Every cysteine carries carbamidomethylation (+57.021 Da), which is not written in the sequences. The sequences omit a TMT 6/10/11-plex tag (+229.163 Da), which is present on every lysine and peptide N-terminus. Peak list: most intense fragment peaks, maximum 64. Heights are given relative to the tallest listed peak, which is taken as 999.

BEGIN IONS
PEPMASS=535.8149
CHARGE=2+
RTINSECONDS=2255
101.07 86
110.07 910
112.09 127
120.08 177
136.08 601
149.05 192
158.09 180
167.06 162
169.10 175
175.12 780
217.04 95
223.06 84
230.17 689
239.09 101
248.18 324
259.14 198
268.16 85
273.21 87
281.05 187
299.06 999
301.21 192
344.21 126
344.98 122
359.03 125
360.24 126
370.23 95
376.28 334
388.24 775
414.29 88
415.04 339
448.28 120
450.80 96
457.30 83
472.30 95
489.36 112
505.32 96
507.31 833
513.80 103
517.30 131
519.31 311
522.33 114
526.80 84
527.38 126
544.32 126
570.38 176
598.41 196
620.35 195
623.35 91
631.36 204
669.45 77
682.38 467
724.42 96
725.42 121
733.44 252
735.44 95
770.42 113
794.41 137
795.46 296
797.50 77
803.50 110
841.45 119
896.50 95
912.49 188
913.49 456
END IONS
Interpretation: AFAYLTR, firm, 99%
Elemental formula: C48[13C]4H80N11[15N]O12
Share of listed intensity explained: 31%
Cleavages seen: 6 of 6
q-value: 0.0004
Species: Rattus norvegicus
Order taken from the database: none
Labelled peaks:
* 175.12 = y1 +R
* 623.35 = y5
* 770.42 = y6 +F
* 301.21 = b1 +A
* 448.28 = b2 +F
* 519.31 = b3 +A
* 682.38 = b4 +Y
* 795.46 = b5 +L
* 158.09 = y1-NH3
* 259.14 = y2-NH3
* 273.21 = a1
* 526.80 = precursor-H2O++
* 112.09 = imm. R-NH3
* 120.08 = imm. F
* 136.08 = imm. Y
* 230.17 = intact tag

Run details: Origin (species): Rattus norvegicus. Experimental condition: material: adenohypophysis; multiplexed conditions: negative control and GnRH (gonadorelin) treated. The enzyme used for digestion was trypsin. MS instrument: Q Exactive HF | fragmentation: HCD.